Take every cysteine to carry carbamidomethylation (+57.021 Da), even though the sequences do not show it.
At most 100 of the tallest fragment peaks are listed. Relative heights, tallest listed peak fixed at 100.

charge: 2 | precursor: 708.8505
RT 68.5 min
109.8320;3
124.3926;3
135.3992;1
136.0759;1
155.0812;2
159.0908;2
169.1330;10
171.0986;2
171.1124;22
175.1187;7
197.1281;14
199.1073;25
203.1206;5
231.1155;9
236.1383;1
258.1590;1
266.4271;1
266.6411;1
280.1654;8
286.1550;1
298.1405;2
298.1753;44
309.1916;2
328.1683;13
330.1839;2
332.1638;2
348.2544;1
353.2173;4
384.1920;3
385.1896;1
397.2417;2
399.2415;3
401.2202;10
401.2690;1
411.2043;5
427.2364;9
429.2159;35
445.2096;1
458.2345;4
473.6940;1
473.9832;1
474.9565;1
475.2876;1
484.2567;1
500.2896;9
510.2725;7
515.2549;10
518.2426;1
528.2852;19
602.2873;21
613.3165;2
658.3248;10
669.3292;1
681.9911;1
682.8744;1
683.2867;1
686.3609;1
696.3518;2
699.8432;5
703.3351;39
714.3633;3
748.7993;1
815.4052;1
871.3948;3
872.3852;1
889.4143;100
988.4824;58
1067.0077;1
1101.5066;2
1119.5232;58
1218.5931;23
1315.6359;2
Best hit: TPVMVWTSGGPER - 99%
Intensity explained: 92%
Bond coverage: 10 of 12
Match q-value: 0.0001
Peak labels:
155.0812 → int. GP
159.0908 → imm. W
169.1330 → int. PV-CO
171.1124 → a2
175.1187 → y1
197.1281 → int. PV
199.1073 → b2
203.1206 → int. VM-CO
231.1155 → int. VM
258.1590 → int. VW-CO
280.1654 → b3-H2O
286.1550 → int. VW
298.1753 → b3
328.1683 → int. PVM
330.1839 → int. VMV
401.2202 → a4
411.2043 → b4-H2O
427.2364 → int. PVMV
429.2159 → b4
445.2096 → y8^2+
458.2345 → y4
500.2896 → a5
510.2725 → b5-H2O
515.2549 → y5
518.2426 → int. MVWT
528.2852 → b5
602.2873 → y6
613.3165 → int. PVMVW
658.3248 → y12^2+
696.3518 → b6-H2O
699.8432 → precursor-H2O^2+
703.3351 → y7
714.3633 → b6
815.4052 → b7
872.3852 → y8-NH3
889.4143 → y8
988.4824 → y9
1101.5066 → y10-H2O
1119.5232 → y10
1218.5931 → y11
1315.6359 → y12

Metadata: Taxonomy: Marchantia polymorpha. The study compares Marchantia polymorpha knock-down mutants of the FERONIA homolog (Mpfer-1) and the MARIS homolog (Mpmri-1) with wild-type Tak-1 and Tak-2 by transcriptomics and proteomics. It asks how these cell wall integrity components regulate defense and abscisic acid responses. Conditions of this sample: run type: fraction series; material: thallus with rhizoids; pooled conditions: Tak-1, Tak-2, Mpfer-1, Mpmri-1; extract: strong cation exchange fractionation; fraction: SCX fraction 7. Digestion was done with trypsin. Instrument: Q Exactive Plus; fragmentation: HCD.